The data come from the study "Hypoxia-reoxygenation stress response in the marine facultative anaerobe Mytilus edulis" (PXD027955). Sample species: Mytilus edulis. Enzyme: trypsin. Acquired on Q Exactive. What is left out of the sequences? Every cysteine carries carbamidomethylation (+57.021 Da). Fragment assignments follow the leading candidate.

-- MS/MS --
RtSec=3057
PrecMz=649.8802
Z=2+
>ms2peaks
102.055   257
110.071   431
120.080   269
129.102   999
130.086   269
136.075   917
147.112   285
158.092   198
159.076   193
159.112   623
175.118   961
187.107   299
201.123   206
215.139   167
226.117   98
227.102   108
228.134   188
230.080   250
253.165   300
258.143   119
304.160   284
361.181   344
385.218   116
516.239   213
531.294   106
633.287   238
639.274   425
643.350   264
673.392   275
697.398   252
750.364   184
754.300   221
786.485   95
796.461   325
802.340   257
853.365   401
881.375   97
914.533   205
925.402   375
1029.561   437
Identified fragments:
- y1, 175.118
- y6, 673.392
- y7, 786.485
- y8, 914.533
- y9, 1029.561
- b3, 385.218
- b6, 697.398
- b7, 796.461
- y1-NH3, 158.092
- b2-NH3, 253.165
Peptide candidates: {"IRDQIAVLNTR": 0.99}
Theoretical neutral mass: 1297.7466 Da; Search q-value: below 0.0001; Species: Mytilus edulis; Measured neutral mass: 1297.746 Da; Stretches of unproven order: I1-R2, L8-T10